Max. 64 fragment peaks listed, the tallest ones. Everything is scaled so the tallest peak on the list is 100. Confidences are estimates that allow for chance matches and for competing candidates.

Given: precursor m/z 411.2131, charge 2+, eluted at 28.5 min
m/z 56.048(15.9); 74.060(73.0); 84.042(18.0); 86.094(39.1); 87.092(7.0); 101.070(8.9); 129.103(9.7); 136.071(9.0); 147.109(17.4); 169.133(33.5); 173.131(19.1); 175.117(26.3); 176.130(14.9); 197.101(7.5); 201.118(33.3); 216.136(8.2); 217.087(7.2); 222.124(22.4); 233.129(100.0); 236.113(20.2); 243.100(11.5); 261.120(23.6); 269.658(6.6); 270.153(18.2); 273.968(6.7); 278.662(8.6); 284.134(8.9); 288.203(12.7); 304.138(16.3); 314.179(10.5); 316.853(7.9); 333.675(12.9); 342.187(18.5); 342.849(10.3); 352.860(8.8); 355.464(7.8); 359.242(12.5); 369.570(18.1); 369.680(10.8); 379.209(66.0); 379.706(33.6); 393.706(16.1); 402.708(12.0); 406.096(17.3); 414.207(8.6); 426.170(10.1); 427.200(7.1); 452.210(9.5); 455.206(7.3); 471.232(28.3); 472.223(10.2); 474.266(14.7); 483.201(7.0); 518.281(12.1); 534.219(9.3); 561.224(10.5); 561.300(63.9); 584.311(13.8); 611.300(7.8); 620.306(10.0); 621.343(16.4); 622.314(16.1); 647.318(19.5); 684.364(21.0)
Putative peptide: M(+15.99)LSDALR
ID confidence: 0.99
Formula: C33H60N10O12S
Calculated monoisotopic mass: 820.4113 Da
Mass error: +0.4 ppm
Intensity explained: 25%
Bond coverage: 5 of 6
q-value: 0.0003
Species: Haloferax mediterranei
Residues whose order the peaks leave open: M1-L2
Annotation: immonium L/I (86.094), y_1 (175.117), a_2 (233.129), y_2 (288.203), y_3 (359.242), y_4 (474.266), b_5 (534.219), y_5 (561.300), b_6 (647.318)

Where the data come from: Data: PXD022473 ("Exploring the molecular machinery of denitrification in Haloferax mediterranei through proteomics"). Source organism: Haloferax mediterranei ATCC 33500. Conditions of this sample: strain: R-4 (ATCC 33500); material: membrane fraction (detergent micelles); genotype: wild type; treatment: anaerobic with 50 mM nitrate (denitrifying); time: 6 days anaerobic incubation; medium: 20% salt water with 0.5% yeast extract; extract: Triton X-100 solubilised membrane proteins; method: reversed-phase peptide LC, positive ESI QTOF, Auto MS/MS. The proteins underwent trypsin digestion. Fragmentation | CID.